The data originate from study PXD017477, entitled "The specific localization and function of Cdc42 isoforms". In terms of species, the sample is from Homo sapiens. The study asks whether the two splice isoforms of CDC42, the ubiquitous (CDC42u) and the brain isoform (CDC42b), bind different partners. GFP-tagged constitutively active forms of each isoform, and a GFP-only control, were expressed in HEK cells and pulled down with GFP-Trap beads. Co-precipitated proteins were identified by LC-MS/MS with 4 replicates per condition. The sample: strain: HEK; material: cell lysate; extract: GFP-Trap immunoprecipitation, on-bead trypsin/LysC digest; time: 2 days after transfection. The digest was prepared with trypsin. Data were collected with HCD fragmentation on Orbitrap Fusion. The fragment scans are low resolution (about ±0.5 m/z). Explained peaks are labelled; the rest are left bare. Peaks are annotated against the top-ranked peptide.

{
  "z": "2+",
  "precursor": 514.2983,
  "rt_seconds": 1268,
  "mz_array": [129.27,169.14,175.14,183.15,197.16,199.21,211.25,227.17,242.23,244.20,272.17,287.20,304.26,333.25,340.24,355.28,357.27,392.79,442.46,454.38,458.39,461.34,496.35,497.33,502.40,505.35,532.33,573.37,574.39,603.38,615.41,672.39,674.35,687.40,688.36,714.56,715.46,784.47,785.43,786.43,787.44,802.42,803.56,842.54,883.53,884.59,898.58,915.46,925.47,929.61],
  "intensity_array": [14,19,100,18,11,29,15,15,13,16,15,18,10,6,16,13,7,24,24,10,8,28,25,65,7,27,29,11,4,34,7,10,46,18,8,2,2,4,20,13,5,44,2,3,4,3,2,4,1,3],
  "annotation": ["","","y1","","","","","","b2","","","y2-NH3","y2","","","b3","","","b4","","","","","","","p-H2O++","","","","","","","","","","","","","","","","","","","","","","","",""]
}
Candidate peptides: {"QLLSPKGER": "fair", "PQLDLKASR": "speculative"}